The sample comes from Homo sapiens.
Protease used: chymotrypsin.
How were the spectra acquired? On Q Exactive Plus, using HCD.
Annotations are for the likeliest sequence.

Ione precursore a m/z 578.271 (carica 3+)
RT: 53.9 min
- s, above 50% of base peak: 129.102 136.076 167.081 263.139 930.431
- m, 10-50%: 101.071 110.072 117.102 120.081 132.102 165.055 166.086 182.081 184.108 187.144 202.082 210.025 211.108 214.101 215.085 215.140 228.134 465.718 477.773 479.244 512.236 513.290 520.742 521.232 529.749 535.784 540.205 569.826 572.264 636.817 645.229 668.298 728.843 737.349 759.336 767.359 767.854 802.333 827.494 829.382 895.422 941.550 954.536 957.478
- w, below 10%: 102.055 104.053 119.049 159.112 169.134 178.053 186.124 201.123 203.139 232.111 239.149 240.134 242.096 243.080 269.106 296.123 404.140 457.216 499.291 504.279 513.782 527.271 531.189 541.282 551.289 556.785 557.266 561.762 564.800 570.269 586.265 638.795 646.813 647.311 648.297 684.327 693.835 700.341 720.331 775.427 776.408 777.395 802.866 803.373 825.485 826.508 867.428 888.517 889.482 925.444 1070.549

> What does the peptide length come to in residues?
Peptide length = 14 residues.

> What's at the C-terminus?
Tyrosine, i.e. Y.

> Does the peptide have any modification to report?
None.

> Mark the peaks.
- y(1), 182.08
- y(2), 296.12
- y(5), 700.34
- y(6), 829.38
- y(7), 957.48
- y(7)++, 479.24
- y(8)++, 535.78
- y(10)++, 636.82
- y(11)++, 693.84
- y(12)++, 737.35
- y(13)++, 802.87
- y(8)-NH3++, 527.27
- y(12)-NH3++, 728.84
- b(2)-H2O, 242.10
- b(2)-NH3, 243.08
- b(5)-NH3, 531.19
- b(6)-H2O, 645.23
- b(13)-H2O++, 767.36
- b(13)-NH3++, 767.85
- a(1), 101.07
- a(2), 232.11
- prec-H2O+++, 572.26
- internal-SNSD, 404.14
- immonium E, 102.06
- immonium M, 104.05
- immonium F, 120.08
- immonium Y, 136.08
- y(13)++ 13C, 803.37

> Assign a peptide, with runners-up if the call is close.
QMSNSDIKERFTNY
P(correct): 99%
Alternatives: none close